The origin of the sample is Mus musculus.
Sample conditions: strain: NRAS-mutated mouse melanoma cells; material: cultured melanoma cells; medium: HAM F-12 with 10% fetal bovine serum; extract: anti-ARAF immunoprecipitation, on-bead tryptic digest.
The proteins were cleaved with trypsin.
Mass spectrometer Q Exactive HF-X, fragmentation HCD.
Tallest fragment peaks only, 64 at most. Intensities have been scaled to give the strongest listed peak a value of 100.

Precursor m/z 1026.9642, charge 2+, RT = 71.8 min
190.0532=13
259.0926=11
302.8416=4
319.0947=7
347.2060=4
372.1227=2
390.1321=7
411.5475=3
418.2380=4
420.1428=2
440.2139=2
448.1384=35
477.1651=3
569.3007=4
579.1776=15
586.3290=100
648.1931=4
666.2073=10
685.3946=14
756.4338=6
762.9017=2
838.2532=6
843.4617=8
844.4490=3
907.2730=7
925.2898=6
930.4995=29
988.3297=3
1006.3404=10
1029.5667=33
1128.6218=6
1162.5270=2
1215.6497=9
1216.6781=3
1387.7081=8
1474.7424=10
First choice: [Acetyl]-M[Oxidation]EEMSGDSVVSSAVPAAATR
Estimated probability: 0.99
Other contenders: none close
Calculated mass: 2051.9140 Da
Intensity explained: 94%
Bond coverage: 15 of 19
Protein match: BTB/POZ domain-containing adapter for CUL3-mediated RhoA degradation protein 3 (Kctd10, Q922M3)
Protein's organism: Mus musculus
Neutral mass: 2051.914 Da
Residues whose order the peaks leave open: G6-D7, P15-A16, A18-R20
Peak labels: 586.3290 is y(6); 448.1384 is b(3); 1029.5667 is y(11); 930.4995 is y(10); 579.1776 is b(4); 685.3946 is y(7); 190.0532 is b(1); 259.0926 is EE internal; 1474.7424 is y(16); 666.2073 is b(5); 1006.3404 is b(9)-18; 1215.6497 is y(13); 843.4617 is y(9); 1387.7081 is y(15); 907.2730 is b(8)-18; 390.1321 is EEM internal; 319.0947 is b(2); 838.2532 is b(7); 925.2898 is b(8); 756.4338 is y(8); 1128.6218 is y(12); 347.2060 is y(3); 418.2380 is y(4); 648.1931 is b(5)-18; 569.3007 is y(6)-17; 477.1651 is EEMS internal; 420.1428 is a(3); 372.1227 is EEM-18 internal